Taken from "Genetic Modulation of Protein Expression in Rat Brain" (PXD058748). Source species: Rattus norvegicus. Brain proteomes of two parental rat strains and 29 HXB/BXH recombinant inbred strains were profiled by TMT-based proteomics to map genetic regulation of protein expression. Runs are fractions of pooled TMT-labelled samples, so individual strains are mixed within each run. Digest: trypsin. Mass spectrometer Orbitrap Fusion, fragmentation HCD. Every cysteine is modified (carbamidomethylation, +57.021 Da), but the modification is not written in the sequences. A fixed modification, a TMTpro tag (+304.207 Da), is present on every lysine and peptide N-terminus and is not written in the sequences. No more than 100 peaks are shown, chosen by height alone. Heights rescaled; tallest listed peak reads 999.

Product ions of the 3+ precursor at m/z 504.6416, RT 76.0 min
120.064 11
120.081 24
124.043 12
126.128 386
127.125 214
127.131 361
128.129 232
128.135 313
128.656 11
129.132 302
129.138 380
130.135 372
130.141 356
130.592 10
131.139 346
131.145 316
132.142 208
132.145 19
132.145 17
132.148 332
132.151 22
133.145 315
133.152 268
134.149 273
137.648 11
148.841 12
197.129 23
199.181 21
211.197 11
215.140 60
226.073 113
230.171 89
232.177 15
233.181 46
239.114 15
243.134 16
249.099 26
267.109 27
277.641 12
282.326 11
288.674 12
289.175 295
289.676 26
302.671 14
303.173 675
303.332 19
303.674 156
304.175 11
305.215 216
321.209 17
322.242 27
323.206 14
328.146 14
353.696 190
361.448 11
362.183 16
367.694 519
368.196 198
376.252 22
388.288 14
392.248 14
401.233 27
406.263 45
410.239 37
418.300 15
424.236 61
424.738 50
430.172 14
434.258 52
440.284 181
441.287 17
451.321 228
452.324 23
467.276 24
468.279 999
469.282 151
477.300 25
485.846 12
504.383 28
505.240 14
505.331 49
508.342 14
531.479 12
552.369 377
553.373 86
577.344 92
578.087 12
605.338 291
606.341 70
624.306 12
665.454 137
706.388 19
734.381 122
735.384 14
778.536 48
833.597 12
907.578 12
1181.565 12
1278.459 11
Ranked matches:
1) YHELITK (prob. 0.99)
Modified residues: only the fixed ones
Monoisotopic mass: 1510.9005 Da
Precursor mass error: +1.7 ppm
Protein match: Tubulin-specific chaperone cofactor E-like protein (Tbcel, Q5PQJ7)
Position in protein: 320-326
Protein's organism: Rattus norvegicus
Fragment annotation: 451.321 y1 +K, 552.369 y2 +T, 665.454 y3 +I, 778.536 y4 +L, 907.578 y5 +E, 468.279 b1 +Y, 605.338 b2 +H, 303.173 b2++, 734.381 b3 +E, 367.694 b3++, 424.236 b4++ +L, 440.284 a1, 577.344 a2, 706.388 a3, 197.129 internal-IT-H2O, 215.140 internal-IT, 239.114 internal-HE-CO, 243.134 internal-EL, 249.099 internal-HE-H2O, 267.109 internal-HE, 305.215 whole tag, 126.128 reporter ion, 127.125 reporter ion, 127.131 reporter ion, 128.129 reporter ion, 128.135 reporter ion, 129.132 reporter ion, 129.138 reporter ion, 130.135 reporter ion, 130.141 reporter ion, 131.139 reporter ion, 131.145 reporter ion, 132.142 reporter ion, 132.145 reporter ion, 132.145 reporter ion, 132.148 reporter ion, 132.151 reporter ion, 133.145 reporter ion, 133.152 reporter ion, 134.149 reporter ion, 303.674 b2++ 13C, 304.175 b2++ 13C2, 368.196 b3++ 13C, 424.738 b4++ 13C, 441.287 a1 13C, 452.324 y1 13C, 469.282 b1 13C, 553.373 y2 13C, 606.341 b2 13C, 735.384 b3 13C